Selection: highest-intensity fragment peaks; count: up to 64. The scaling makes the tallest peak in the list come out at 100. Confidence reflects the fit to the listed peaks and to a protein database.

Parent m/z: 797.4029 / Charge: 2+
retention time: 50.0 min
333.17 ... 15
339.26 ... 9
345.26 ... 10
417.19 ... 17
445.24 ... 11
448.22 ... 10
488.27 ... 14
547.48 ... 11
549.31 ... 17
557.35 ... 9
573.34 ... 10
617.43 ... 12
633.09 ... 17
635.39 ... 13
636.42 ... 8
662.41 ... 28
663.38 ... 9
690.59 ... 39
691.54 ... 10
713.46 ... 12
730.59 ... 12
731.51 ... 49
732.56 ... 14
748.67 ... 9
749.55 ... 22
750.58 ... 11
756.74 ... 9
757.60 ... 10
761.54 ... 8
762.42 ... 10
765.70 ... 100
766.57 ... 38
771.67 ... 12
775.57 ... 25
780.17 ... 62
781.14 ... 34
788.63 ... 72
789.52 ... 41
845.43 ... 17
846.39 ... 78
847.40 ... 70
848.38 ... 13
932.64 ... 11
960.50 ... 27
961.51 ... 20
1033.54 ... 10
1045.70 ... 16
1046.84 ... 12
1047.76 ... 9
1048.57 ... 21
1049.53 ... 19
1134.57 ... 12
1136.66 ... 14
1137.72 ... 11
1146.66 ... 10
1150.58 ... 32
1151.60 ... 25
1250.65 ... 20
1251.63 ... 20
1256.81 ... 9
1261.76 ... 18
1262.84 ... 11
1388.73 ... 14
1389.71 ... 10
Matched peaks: y(3) (333.17); y(4) (448.22); y(5) (549.31); y(6) (662.41); y(7) (761.54); y(10) (1136.66); y(11)++ (633.09); y(12)++ (690.59); b(5) (573.34); b(8) (932.64); b(9) (1045.70); b(10) (1146.66); b(11) (1261.76); precursor-H2O++ (788.63); y(6) 13C (663.38); b(9) 13C (1046.84); y(10) 13C (1137.72); b(11) 13C (1262.84)
First choice: TLDKDM(ox)LVITN(deam)GEK
Certainty: 99%
Competing matches: none
Mods: oxidation on M6 and deamidation on N11
Molecular formula: C67H116N16O26S
Mass error: -3.4 ppm
Matched intensity: 24%
Cleavages seen: 9 of 13
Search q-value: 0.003
From protein: Phenylalanine--tRNA ligase beta subunit (pheT, Q189P6)
Species: Clostridioides difficile
Measured neutral mass: 1592.791 Da
Order taken from the database: T1-L2, M6-L7, G12-K14

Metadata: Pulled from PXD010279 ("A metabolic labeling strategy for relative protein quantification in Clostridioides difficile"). This sample is of Clostridioides difficile 630 origin. Sample conditions: strain: 630Δerm; material: cells; extract: cytosolic protein fraction; medium: brain heart infusion (BHI) complex medium; time: late exponential phase; internal standard: 15N-labelled cells grown on 15N-CDCM. Proteins were cut into peptides with trypsin. Recorded with CID fragmentation (instrument: LTQ Orbitrap Velos). Low-resolution MS/MS; allow 0.5 m/z on fragment masses.